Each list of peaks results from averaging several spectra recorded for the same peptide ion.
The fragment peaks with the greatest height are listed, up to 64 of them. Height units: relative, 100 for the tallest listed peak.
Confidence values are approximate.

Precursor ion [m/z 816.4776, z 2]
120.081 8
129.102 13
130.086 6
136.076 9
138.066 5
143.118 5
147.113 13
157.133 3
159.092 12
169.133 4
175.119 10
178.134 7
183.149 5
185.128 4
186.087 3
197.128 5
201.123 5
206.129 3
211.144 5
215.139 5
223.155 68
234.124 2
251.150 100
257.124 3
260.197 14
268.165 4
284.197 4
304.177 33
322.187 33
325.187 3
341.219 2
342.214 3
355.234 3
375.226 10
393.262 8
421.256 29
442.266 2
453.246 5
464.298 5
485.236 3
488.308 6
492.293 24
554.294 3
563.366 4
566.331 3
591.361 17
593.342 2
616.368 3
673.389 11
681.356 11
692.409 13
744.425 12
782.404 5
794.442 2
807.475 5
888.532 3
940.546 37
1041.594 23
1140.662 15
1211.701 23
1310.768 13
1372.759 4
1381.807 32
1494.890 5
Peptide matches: {"HLAVAVTPVAGQLDLK": "confident"}
Monoisotopic mass: 1630.9406 Da
Cleavages seen: 14 of 15
Marked peaks: 251.15 b2 | 223.16 a2 | 940.55 y9 | 322.19 b3 | 304.18 b3-18 | 1381.81 y14 | 421.26 b4 | 492.29 b5 | 1041.59 y10 | 1211.70 y12 | 591.36 b6 | 1140.66 y11 | 260.20 y2 | 147.11 y1 | 1310.77 y13 | 692.41 b7 | 129.10 y1-18 | 744.43 y7 | 673.39 y6 | 375.23 y3 | 393.26 a4 | 130.09 y1-17 | 488.31 y4 | 453.25 internal PVAGQ | 201.12 internal VT | 464.30 a5 | 1494.89 y15 | 807.48 p-18^2 | 197.13 internal PV | 563.37 a6 | 185.13 internal LA | 268.17 internal PVA | 169.13 internal PV-28 | 284.20 internal LAV | 1372.76 b14 | 186.09 internal GQ | 888.53 b9 | 355.23 internal LAVA | 566.33 internal PVAGQL | 325.19 internal PVAG | 257.12 internal AGQ | 157.13 internal LA-28 | 616.37 y5 | 341.22 internal AVAV

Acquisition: Sample origin: Escherichia coli. The data were collected using HCD fragmentation.